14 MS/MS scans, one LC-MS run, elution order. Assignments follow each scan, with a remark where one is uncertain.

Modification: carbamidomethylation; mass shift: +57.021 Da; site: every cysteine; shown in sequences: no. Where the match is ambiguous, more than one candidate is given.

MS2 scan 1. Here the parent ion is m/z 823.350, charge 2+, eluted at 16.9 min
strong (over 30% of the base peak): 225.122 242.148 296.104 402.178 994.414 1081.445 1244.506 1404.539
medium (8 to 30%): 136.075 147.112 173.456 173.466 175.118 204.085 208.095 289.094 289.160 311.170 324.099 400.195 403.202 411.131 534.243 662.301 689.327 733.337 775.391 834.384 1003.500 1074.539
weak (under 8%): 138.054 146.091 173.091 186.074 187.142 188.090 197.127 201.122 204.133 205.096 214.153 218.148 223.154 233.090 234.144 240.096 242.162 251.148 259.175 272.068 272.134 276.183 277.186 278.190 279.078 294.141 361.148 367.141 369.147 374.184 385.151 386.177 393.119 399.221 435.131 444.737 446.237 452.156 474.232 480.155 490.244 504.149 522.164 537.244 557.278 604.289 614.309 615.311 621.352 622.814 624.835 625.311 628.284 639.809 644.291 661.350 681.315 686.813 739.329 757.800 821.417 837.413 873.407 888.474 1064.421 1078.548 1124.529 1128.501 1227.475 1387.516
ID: LQCYSCTAQMNNR
Probability correct: 99%
Other candidates: none found
Chemical formula: C64H104N22O23S3 | Explained intensity: 64% | Cleavages seen: 11 of 12 | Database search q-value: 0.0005 | Observed mass: 1644.685 Da | Order not fixed by the main ion series: L1-Q2
Ion assignments: 136.075 (Y immonium), 173.091 (int(TA)), 175.118 (y(1)), 214.153 (a(2)), 225.122 (b(2)-NH3), 242.148 (b(2)), 272.134 (y(2)-NH3), 289.094 (int(QC)), 289.160 (y(2)), 296.104 (int(CY-CO)), 324.099 (int(CY)), 374.184 (a(3)), 385.151 (b(3)-NH3), 386.177 (y(3)-NH3), 393.119 (int(CYS-H2O)), 402.178 (b(3)), 403.202 (y(3)), 411.131 (int(CYS)), 452.156 (int(QCY)), 534.243 (y(4)), 662.301 (y(5)), 733.337 (y(6)), 757.800 (y(12)-H2O++), 834.384 (y(7)), 994.414 (y(8)), 1064.421 (y(9)-NH3), 1081.445 (y(9)), 1227.475 (y(10)-NH3), 1244.506 (y(10)), 1387.516 (y(11)-NH3), 1404.539 (y(11))

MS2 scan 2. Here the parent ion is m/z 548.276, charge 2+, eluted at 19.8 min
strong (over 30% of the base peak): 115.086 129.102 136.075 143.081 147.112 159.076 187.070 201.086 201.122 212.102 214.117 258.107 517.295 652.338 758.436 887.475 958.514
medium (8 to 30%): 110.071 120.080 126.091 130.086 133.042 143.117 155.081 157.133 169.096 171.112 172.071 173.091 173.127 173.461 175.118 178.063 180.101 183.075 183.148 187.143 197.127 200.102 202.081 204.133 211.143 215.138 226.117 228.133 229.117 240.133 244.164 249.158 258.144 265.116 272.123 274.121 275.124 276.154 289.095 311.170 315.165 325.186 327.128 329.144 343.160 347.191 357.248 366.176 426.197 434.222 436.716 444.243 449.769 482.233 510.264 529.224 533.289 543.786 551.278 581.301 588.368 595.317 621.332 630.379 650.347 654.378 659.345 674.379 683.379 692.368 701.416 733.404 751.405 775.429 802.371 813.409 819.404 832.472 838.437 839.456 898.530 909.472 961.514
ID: DAAATAIYGSR
Probability correct: 70%
Other candidates: none found
Observed mass: 1094.537 Da
Ion assignments: 136.075 (Y immonium), 159.076 (a(2)), 175.118 (y(1)), 187.070 (b(2)), 258.107 (b(3)), 329.144 (b(4)), 482.233 (y(4)), 595.317 (y(5)), 838.437 (y(8)), 909.472 (y(9))

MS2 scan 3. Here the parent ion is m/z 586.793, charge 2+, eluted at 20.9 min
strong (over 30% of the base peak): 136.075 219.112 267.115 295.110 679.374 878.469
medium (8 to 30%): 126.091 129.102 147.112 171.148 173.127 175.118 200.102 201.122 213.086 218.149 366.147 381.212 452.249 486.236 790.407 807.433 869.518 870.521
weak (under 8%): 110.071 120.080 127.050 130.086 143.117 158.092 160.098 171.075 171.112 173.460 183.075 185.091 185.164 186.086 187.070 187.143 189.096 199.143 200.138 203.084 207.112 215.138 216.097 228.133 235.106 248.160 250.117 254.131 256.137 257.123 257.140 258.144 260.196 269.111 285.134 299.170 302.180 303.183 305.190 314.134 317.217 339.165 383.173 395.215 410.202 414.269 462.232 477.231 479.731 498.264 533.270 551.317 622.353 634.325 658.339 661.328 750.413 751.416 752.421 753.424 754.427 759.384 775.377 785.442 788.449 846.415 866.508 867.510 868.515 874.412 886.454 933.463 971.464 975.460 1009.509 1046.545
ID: YMAQGAVAYAK
Probability correct: 75%
Other candidates: none found
Observed mass: 1171.571 Da
Ion assignments: 129.102 (y(1)-H2O), 130.086 (y(1)-NH3), 136.075 (Y immonium), 143.117 (int(AV-CO)), 147.112 (y(1)), 158.092 (int(QG-CO)), 171.112 (int(AV)), 186.086 (int(QG)), 200.102 (int(AQ)), 200.138 (y(2)-H2O), 201.122 (y(2)-NH3), 203.084 (int(MA)), 207.112 (int(AY-CO)), 218.149 (y(2)), 228.133 (int(GAV)), 235.106 (int(AY)), 257.123 (int(AQG)), 267.115 (a(2)), 295.110 (b(2)), 299.170 (int(GAVA)), 366.147 (b(3)), 381.212 (y(3)), 452.249 (y(4)), 551.317 (y(5)), 622.353 (y(6)), 679.374 (y(7)), 790.407 (y(8)-NH3), 807.433 (y(8)), 878.469 (y(9)), 1009.509 (y(10))

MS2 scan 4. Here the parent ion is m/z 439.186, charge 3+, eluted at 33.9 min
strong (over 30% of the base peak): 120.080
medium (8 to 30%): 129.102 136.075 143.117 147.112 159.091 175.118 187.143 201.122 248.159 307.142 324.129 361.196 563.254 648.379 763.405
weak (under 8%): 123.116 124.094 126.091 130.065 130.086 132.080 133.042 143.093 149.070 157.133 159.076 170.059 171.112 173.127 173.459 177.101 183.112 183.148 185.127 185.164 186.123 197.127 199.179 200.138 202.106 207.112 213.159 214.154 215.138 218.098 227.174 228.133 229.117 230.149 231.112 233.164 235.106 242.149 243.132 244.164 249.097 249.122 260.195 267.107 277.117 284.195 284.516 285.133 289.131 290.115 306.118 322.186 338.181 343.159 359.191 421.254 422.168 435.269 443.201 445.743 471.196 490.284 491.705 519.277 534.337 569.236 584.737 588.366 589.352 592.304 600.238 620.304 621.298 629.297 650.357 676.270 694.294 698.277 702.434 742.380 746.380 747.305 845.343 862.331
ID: FGEHFEFDCK
Probability correct: 99%
Other candidates: none found
Chemical formula: C60H78N14O18S | Explained intensity: 38% | Cleavages seen: 8 of 9 | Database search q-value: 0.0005 | Observed mass: 1314.536 Da | Order not fixed by the main ion series: G2-E3
Ion assignments: 120.080 (F immonium), 129.102 (y(1)-H2O), 130.086 (y(1)-NH3), 133.042 (C(cam) immonium), 147.112 (y(1)), 177.101 (a(2)), 289.131 (y(2)-H2O), 290.115 (y(2)-NH3), 306.118 (int(GEH-H2O)), 307.142 (y(2)), 324.129 (int(GEH)), 422.168 (y(3)), 443.201 (a(4)), 471.196 (b(4)), 491.705 (y(7)++), 569.236 (y(4)), 584.737 (y(9)++), 698.277 (y(5)), 747.305 (b(6)), 845.343 (y(6))

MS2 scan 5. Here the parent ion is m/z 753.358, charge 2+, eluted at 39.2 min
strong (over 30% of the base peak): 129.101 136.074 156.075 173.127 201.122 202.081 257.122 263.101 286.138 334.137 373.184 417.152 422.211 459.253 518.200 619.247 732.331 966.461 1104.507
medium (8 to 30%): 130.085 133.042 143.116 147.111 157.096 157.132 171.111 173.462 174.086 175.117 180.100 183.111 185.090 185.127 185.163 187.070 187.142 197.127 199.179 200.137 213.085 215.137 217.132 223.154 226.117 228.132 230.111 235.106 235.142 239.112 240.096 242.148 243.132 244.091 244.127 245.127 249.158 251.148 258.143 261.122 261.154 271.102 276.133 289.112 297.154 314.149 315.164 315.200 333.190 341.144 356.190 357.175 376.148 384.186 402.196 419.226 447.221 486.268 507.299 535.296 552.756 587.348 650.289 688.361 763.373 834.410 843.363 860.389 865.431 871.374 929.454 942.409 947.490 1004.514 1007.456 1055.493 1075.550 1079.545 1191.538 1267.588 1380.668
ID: ISNSPFQITTCTH
Probability correct: 99%
Other candidates: none found
Chemical formula: C64H100N18O22S | Explained intensity: 37% | Cleavages seen: 11 of 12 | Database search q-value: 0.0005 | Observed mass: 1504.701 Da | Order not fixed by the main ion series: I1-S2
Ion assignments: 133.042 (C(cam) immonium), 156.075 (y(1)), 173.127 (a(2)), 183.111 (b(2)-H2O), 201.122 (b(2)), 239.112 (y(2)-H2O), 257.122 (y(2)), 271.102 (int(SNS-H2O)), 289.112 (int(SNS)), 297.154 (b(3)-H2O), 315.164 (b(3)), 373.184 (int(PFQ)), 384.186 (b(4)-H2O), 402.196 (b(4)), 417.152 (y(3)), 486.268 (int(PFQI)), 518.200 (y(4)), 552.756 (y(9)++), 619.247 (y(5)), 688.361 (int(PFQITT)), 732.331 (y(6)), 843.363 (y(7)-NH3), 860.389 (y(7)), 1007.456 (y(8)), 1104.507 (y(9)), 1191.538 (y(10))

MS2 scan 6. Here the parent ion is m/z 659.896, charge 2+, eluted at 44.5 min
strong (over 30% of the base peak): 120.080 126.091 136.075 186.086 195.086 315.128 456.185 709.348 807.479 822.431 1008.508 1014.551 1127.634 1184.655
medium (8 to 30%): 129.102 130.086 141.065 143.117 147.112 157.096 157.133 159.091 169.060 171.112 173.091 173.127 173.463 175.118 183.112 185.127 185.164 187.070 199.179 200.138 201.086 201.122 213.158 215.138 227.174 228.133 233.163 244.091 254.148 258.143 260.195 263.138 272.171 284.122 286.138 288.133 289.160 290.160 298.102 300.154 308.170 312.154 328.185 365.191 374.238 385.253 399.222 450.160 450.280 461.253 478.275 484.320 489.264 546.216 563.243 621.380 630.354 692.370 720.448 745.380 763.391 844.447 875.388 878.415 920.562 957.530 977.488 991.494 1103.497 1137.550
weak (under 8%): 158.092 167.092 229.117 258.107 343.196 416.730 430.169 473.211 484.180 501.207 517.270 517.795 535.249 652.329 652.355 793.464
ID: VGELISVHVIPR
Probability correct: 90%
Other candidates: none found
Chemical formula: C60H103N17O16 | Explained intensity: 14% | Cleavages seen: 10 of 11 | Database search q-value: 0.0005 | Observed mass: 1317.777 Da | Order not fixed by the main ion series: V1-G2
Ion assignments: 129.102 (a(2)), 157.096 (b(2)), 158.092 (y(1)-NH3), 175.118 (y(1)), 258.143 (a(3)), 272.171 (y(2)), 286.138 (b(3)), 385.253 (y(3)), 399.222 (b(4)), 484.320 (y(4)), 621.380 (y(5)), 720.448 (y(6)), 807.479 (y(7)), 920.562 (y(8))

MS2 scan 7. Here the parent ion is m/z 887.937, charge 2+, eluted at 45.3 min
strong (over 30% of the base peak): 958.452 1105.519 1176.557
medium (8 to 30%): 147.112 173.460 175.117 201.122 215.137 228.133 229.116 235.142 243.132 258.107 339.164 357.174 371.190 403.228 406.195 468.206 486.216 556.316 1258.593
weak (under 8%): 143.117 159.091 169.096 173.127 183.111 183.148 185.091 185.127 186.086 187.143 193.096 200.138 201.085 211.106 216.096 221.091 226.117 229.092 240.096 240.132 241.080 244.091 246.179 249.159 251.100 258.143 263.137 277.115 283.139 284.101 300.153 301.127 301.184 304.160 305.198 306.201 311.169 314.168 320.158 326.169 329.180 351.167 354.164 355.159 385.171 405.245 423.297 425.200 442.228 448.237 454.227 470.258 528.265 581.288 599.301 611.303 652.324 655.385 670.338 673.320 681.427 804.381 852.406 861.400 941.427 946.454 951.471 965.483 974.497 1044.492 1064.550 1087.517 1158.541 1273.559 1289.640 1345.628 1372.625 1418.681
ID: Q(deam)VQELAFPGSAQDVER
Probability correct: 99%
Other candidates: none found
Chemical formula: C76H119N21O28 | Explained intensity: 61% | Cleavages seen: 11 of 15 | Observed mass: 1773.859 Da | Order not fixed by the main ion series: Q1-V2, S10-D13
Ion assignments: 175.117 (y(1)), 185.127 (int(LA)), 200.138 (int(VQ-CO)), 201.122 (a(2)), 211.106 (b(2)-H2O), 215.137 (int(EL-CO)), 216.096 (int(GSA)), 228.133 (int(VQ)), 229.116 (b(2)), 240.096 (int(QE-H2O)), 243.132 (int(EL)), 244.091 (int(QD)), 258.107 (int(QE)), 304.160 (y(2)), 314.168 (int(ELA)), 329.180 (a(3)), 339.164 (b(3)-H2O), 357.174 (b(3)), 371.190 (int(QEL)), 403.228 (y(3)), 442.228 (int(QELA)), 468.206 (b(4)-H2O), 470.258 (int(VQEL)), 486.216 (b(4)), 581.288 (b(5)-H2O), 599.301 (b(5)), 652.324 (b(6)-H2O), 670.338 (b(6)), 804.381 (y(7)), 861.400 (y(8)), 941.427 (y(9)-NH3), 958.452 (y(9)), 1087.517 (y(10)-H2O), 1105.519 (y(10)), 1158.541 (y(11)-H2O), 1176.557 (y(11)), 1289.640 (y(12)), 1372.625 (b(13)), 1418.681 (y(13))

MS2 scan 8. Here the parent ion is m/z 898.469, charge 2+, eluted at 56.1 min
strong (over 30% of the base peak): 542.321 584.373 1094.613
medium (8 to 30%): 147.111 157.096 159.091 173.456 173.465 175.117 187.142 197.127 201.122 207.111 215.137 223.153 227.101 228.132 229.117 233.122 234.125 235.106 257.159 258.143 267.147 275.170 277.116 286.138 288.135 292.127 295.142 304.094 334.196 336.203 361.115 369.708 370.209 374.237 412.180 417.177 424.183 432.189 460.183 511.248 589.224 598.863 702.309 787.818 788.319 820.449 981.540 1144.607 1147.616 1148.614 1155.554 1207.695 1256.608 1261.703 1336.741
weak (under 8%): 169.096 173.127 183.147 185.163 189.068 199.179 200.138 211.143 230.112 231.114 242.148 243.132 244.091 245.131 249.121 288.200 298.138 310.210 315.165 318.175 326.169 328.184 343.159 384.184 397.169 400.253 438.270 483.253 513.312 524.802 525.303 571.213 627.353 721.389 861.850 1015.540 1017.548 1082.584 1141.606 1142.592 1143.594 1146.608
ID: GDMGVEIPAQN(deam)VPIVQK
Probability correct: 65%
Other candidates: GDMGVEIPAQ(deam)NVPIVQK 35%
The peaks do not settle the modification site.
Observed mass: 1794.923 Da
Ion assignments for the first candidate: 147.111 (y(1)), 257.159 (y(2)-H2O), 258.143 (y(2)-NH3), 275.170 (y(2)), 286.138 (int(GVE)), 288.135 (int(MGV)), 304.094 (b(3)), 310.210 (int(VPI)), 343.159 (int(QN(deam)V)), 361.115 (b(4)), 374.237 (y(3)), 412.180 (int(PAQN(deam))), 417.177 (int(MGVE)), 432.189 (a(5)), 438.270 (int(PIVQ)), 460.183 (b(5)), 511.248 (int(PAQN(deam)V)), 571.213 (b(6)-H2O), 584.373 (y(5)), 589.224 (b(6)), 702.309 (b(7)), 1094.613 (y(10)), 1207.695 (y(11)), 1336.741 (y(12))

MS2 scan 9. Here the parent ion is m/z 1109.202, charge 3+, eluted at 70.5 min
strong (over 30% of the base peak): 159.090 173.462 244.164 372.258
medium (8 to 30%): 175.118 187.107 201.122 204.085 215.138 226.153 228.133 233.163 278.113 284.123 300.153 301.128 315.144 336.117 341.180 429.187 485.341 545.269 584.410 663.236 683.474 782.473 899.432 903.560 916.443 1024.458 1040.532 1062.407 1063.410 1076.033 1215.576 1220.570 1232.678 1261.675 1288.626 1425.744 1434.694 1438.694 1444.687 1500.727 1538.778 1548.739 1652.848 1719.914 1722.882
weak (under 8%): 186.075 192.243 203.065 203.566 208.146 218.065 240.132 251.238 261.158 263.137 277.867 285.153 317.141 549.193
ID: VSDSCNN(deam)GNLINWQALNYEDNGYVVIKPK
Probability correct: 75%
Other candidates: VSDSCNNGN(deam)LINWQALNYEDNGYVVIKPK 15%
Observed mass: 3324.584 Da
Ion assignments for the first candidate: 159.090 (W immonium), 187.107 (b(2)), 226.153 (y(2)-H2O), 244.164 (y(2)), 284.123 (b(3)-H2O), 285.153 (int(GNL)), 372.258 (y(3)), 429.187 (int(NWQ)), 485.341 (y(4)), 549.193 (b(5)), 584.410 (y(5)), 663.236 (b(6)), 683.474 (y(6)), 903.560 (y(8)), 1062.407 (b(10)), 1063.410 (b(10) isotope), 1076.033 (y(18)++), 1261.675 (y(11)), 1538.778 (y(13)), 1722.882 (y(15))

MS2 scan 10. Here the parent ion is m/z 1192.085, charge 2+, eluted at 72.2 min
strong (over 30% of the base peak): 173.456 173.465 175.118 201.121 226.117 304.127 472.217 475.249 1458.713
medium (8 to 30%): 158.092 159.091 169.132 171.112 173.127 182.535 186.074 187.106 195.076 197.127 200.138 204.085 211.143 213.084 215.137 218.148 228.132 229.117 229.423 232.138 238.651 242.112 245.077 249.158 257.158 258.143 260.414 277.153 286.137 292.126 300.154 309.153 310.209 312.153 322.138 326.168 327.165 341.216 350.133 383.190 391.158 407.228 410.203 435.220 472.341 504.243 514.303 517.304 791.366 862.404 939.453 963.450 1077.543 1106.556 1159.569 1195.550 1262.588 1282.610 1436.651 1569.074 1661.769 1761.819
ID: ASYISVTSDPVADLTANMAAEQK with an M+1 precursor
Probability correct: 90%
Other candidates: none found
Chemical formula: C101H164N26O38S | Explained intensity: 29% | Cleavages seen: 9 of 22 | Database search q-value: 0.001 | Observed mass: 2382.155 Da (M+1 peak) | Order not fixed by the main ion series: A1-Y3, S5-V6, T7-D9, P10-V11, A12-L14, N17-A19, A20-K23
Ion assignments: 257.158 (y(2)-H2O), 258.143 (y(2)-NH3), 286.137 (int(VAD)), 300.154 (int(ADL)), 304.127 (b(3)-H2O), 312.153 (int(DPV)), 322.138 (b(3)), 383.190 (int(DPVA)), 407.228 (a(4)), 435.220 (b(4)), 475.249 (y(4)), 504.243 (b(5)-H2O), 791.366 (y(7)), 862.404 (y(8)), 963.450 (y(9)), 1262.588 (y(12)), 1458.713 (y(14)), 1761.819 (y(17))

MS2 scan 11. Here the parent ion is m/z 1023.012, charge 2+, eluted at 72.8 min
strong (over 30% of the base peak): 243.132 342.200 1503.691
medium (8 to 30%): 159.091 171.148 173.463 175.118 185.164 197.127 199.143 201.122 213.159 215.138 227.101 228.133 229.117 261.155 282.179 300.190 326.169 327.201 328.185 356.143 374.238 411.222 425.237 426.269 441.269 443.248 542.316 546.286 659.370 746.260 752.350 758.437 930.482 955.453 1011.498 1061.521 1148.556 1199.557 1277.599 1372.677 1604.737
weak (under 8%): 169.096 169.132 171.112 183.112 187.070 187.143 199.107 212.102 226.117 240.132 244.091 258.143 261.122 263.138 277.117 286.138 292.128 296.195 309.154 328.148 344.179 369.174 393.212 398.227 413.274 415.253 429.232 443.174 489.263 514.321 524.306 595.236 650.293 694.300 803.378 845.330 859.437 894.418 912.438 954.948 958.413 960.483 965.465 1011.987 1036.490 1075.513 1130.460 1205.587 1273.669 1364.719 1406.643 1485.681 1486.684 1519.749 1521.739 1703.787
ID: VE(me)VVTPEESMGDVIGDLNK
Probability correct: 85%
Other candidates: none found
Chemical formula: C87H145N21O33S | Explained intensity: 63% | Cleavages seen: 15 of 18 | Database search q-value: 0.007 | Observed mass: 2044.009 Da | Order not fixed by the main ion series: V1-E2, G11-D12, N18-K19
Ion assignments: 171.112 (int(IG)), 171.148 (int(VV-CO)), 183.112 (int(VT-H2O)), 185.164 (int(VI-CO)), 199.107 (int(TP)), 199.143 (int(VV)), 201.122 (int(VT)), 213.159 (int(VI)), 215.138 (a(2)), 227.101 (int(PE)), 228.133 (int(LN)), 229.117 (int(DL)), 243.132 (b(2)), 261.155 (y(2)), 282.179 (int(VVT-H2O)), 286.138 (int(IGD)), 300.190 (int(VVT)), 328.148 (int(TPE)), 328.185 (int(DVI)), 342.200 (b(3)), 356.143 (int(PEE)), 374.238 (y(3)), 413.274 (a(4)), 441.269 (b(4)), 443.174 (int(PEES)), 443.248 (int(E(me)VVT)), 489.263 (y(4)), 514.321 (a(5)), 524.306 (b(5)-H2O), 542.316 (b(5)), 546.286 (y(5)), 659.370 (y(6)), 752.350 (y(14)++), 758.437 (y(7)), 930.482 (y(9)), 1061.521 (y(10)), 1148.556 (y(11)), 1277.599 (y(12)), 1406.643 (y(13)), 1485.681 (y(14)-H2O), 1486.684 (y(14)-H2O isotope), 1503.691 (y(14)), 1604.737 (y(15))

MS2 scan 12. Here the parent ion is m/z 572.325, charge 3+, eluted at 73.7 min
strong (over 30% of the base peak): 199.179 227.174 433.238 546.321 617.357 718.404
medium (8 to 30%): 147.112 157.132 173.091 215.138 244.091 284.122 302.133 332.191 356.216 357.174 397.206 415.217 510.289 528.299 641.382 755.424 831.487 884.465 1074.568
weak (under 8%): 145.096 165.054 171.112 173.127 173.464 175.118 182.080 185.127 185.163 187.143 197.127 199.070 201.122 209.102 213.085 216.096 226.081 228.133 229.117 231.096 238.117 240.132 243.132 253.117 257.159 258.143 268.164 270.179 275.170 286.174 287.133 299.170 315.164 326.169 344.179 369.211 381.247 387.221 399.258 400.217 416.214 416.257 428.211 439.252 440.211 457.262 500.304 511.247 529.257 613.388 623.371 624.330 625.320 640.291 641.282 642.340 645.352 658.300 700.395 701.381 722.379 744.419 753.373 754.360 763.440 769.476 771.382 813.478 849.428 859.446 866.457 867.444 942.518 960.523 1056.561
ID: unassigned
Observed mass: 1713.953 Da

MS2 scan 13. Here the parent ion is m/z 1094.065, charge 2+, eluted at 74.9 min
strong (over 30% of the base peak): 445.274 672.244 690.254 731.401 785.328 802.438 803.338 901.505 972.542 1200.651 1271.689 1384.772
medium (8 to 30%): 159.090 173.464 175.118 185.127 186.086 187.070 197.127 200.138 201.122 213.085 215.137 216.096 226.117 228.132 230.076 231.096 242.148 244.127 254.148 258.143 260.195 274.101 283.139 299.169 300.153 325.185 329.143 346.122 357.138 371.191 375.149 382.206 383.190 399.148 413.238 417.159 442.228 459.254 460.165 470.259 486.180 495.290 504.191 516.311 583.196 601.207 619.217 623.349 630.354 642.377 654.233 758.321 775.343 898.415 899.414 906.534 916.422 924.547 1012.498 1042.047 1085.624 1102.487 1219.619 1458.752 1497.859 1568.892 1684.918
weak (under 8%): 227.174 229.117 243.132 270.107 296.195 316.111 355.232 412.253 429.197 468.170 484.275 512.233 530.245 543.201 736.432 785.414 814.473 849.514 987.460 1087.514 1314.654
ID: SGETEDALIADIAVATNAGQIK
Probability correct: 75%
Other candidates: none found
Observed mass: 2186.115 Da
Ion assignments: 185.127 (int(AL)), 186.086 (int(NA)), 187.070 (int(GE)), 201.122 (int(DI-CO)), 213.085 (int(ET-H2O)), 216.096 (int(TN)), 227.174 (int(LI)), 229.117 (int(DI)), 231.096 (int(ET)), 242.148 (int(QI)), 260.195 (y(2)), 274.101 (b(3)), 299.169 (int(GQI)), 300.153 (int(DAL)), 316.111 (int(EDA)), 346.122 (int(TED)), 355.232 (int(IAVA)), 357.138 (b(4)-H2O), 371.191 (int(ADIA)), 375.149 (b(4)), 413.238 (int(DALI)), 417.159 (int(GETE)), 429.197 (int(EDAL)), 445.274 (y(4)), 486.180 (b(5)-H2O), 504.191 (b(5)), 516.311 (y(5)), 601.207 (b(6)-H2O), 619.217 (b(6)), 630.354 (y(6)), 672.244 (b(7)-H2O), 690.254 (b(7)), 731.401 (y(7)), 775.343 (a(8)), 785.328 (b(8)-H2O), 785.414 (y(8)-NH3), 802.438 (y(8)), 803.338 (b(8)), 898.415 (b(9)-H2O), 899.414 (b(9)-H2O isotope), 901.505 (y(9)), 916.422 (b(9)), 972.542 (y(10)), 987.460 (b(10)), 1085.624 (y(11)), 1102.487 (b(11)), 1200.651 (y(12)), 1271.689 (y(13)), 1384.772 (y(14)), 1497.859 (y(15)), 1568.892 (y(16))

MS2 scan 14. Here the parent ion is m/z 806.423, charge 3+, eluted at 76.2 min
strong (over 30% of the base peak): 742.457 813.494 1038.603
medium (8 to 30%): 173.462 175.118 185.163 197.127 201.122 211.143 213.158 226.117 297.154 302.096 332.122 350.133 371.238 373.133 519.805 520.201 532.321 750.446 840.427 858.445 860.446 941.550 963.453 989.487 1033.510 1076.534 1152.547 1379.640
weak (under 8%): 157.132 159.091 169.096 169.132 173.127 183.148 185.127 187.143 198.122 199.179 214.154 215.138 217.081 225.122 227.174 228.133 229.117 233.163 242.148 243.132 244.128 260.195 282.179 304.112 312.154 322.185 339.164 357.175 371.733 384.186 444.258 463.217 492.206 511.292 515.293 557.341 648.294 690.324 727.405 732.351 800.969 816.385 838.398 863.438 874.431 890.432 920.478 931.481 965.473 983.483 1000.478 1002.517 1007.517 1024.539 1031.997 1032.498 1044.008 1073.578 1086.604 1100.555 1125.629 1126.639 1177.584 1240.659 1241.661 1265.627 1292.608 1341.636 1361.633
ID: N(deam)GEAFKPAFLTDSPQAPLPIFR
Probability correct: 98%
Other candidates: none found
Chemical formula: C113H169N27O32 | Explained intensity: 59% | Cleavages seen: 16 of 21 | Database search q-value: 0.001 | Observed mass: 2416.247 Da | Order not fixed by the main ion series: N1-E3, P7-A8, P17-L18, P19-I20
Ion assignments: 169.096 (int(PA)), 175.118 (y(1)), 183.148 (int(PL-CO)), 187.143 (int(LT-CO)), 197.127 (int(LT-H2O)), 198.122 (int(PQ-CO)), 211.143 (int(PL)), 215.138 (int(LT)), 217.081 (int(TD)), 226.117 (int(PQ)), 282.179 (int(APL)), 297.154 (int(PQA)), 302.096 (b(3)), 304.112 (int(TDS)), 322.185 (y(2)), 371.733 (y(6)++), 373.133 (b(4)), 384.186 (int(SPQA)), 444.258 (int(AFKP)), 492.206 (a(5)), 511.292 (y(9)-NH3++), 515.293 (y(4)-NH3), 519.805 (y(9)++), 520.201 (b(5)), 532.321 (y(4)), 648.294 (b(6)), 690.324 (b(13)++), 742.457 (y(6)), 813.494 (y(7)), 816.385 (b(8)), 838.398 (b(16)++), 941.550 (y(8)), 963.453 (b(9)), 983.483 (b(19)-NH3++), 1038.603 (y(9)), 1076.534 (b(10)), 1125.629 (y(10)), 1126.639 (y(10) isotope), 1177.584 (b(11)), 1240.659 (y(11)), 1241.661 (y(11) isotope), 1292.608 (b(12)), 1361.633 (b(13)-H2O), 1379.640 (b(13))

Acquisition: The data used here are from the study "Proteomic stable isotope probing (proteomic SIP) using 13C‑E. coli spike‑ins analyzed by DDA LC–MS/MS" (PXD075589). Fecal and culture pellets lysed in SDS/DTT with sonication, TCA/acetone precipitation, urea resolubilisation, iodoacetamide alkylation, FASP trypsin digestion, desalting; spike-in mixes analysed by nanoLC-MS/MS (XSelect CSH C18) on Orbitrap Fusion in DDA mode. Sample details: organism: mouse gut microbiome with Escherichia coli spike-in; material: feces peptides spiked with E. coli peptides; treatment: 13C-labeled E. coli peptide spike-in; dose: 50 atom% 13C. Proteolysis: trypsin. Measured on Orbitrap Fusion (HCD).